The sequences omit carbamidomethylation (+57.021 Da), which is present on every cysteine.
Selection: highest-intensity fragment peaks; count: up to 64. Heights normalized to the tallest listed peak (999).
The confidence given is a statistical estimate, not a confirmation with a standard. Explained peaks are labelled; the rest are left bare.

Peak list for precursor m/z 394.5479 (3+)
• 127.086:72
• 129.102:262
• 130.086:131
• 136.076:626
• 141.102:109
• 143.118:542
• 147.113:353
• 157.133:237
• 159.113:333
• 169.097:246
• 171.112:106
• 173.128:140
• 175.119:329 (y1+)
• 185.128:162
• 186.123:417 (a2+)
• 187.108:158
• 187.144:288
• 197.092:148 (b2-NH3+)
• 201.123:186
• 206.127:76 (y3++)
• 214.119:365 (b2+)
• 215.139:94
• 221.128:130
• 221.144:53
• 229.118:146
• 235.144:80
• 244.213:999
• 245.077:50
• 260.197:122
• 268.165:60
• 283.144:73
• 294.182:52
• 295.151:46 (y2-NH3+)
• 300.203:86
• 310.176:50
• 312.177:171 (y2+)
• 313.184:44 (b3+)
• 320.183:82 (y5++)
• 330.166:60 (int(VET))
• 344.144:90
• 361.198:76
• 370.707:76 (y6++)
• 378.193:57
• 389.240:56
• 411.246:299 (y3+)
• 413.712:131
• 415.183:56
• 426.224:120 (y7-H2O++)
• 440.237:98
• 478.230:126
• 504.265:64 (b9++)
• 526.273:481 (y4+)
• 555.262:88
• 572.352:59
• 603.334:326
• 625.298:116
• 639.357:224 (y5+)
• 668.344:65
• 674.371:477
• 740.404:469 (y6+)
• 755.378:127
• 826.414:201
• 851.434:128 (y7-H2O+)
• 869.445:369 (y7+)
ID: VNVETLDVHR [0.99]
PTMs: none; Molecular formula: C50H84N16O17; Monoisotopic mass: 1180.6200 Da; Intensity explained: 33%; Cleavages seen: 8 of 9; Protein: leucine--tRNA ligase (EHI_161970, C4M6P0); Location: 137-146; Neutral mass: 1180.622 Da

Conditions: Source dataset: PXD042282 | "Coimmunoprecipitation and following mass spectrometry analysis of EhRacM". The sample originates from Entamoeba histolytica HM-1:IMSS. Sample details: strain: HM-1:IMSS; material: trophozoites; genotype: empty vector (pEhEx-HA mock); treatment: DSP crosslinking; medium: BIS medium; extract: anti-HA co-immunoprecipitation eluate. Proteins were cut into peptides with trypsin. Recorded on Orbitrap Fusion Lumos.